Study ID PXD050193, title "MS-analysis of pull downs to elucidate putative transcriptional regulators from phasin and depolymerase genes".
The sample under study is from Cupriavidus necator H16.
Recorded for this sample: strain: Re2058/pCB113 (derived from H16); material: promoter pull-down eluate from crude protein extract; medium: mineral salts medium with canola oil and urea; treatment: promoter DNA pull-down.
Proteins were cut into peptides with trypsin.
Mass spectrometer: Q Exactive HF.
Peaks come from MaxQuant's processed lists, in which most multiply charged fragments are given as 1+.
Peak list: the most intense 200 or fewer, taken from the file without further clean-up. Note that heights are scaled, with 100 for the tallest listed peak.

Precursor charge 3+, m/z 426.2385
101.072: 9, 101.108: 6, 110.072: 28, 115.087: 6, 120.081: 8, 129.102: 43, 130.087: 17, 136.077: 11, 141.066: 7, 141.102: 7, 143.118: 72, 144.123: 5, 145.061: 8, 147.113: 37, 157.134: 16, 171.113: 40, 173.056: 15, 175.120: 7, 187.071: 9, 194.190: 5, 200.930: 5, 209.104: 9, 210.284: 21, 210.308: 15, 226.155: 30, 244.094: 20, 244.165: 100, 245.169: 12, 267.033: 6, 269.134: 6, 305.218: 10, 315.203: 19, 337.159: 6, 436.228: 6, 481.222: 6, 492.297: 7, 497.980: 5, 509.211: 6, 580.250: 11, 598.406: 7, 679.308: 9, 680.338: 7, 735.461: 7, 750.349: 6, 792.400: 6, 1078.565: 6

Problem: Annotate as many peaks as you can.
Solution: 147.113 = y1 | 244.165 = y2 | 315.203 = y3 | 735.461 = y7 | 171.113 = b2 | 679.308 = b8 | 750.349 = b9 | 129.102 = y1-H2O | 130.087 = y1-NH3 | 226.155 = y2-H2O | 143.118 = a2 | 145.061 = int(DG-CO) | 173.056 = int(DG) | 187.071 = int(AD) | 209.104 = int(AH) | 244.094 = int(ADG) | 337.159 = int(AGAH) | 101.108 = imm(K) | 110.072 = imm(H) | 144.123 = a2 iso1 | 245.169 = y2 iso1

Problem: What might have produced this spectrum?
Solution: VADGAGAHAVIAPK (99%)

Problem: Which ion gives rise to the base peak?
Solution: The ion at m/z 244.165 is y2, corresponding to the last 2 residues (PK), charge 1+.

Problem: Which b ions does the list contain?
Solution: b2, b8 and b9.

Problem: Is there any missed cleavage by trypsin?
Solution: None.

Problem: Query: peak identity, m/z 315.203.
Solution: m/z 315.203 is identified as y3, representing the last 3 residues (APK), charge 1+.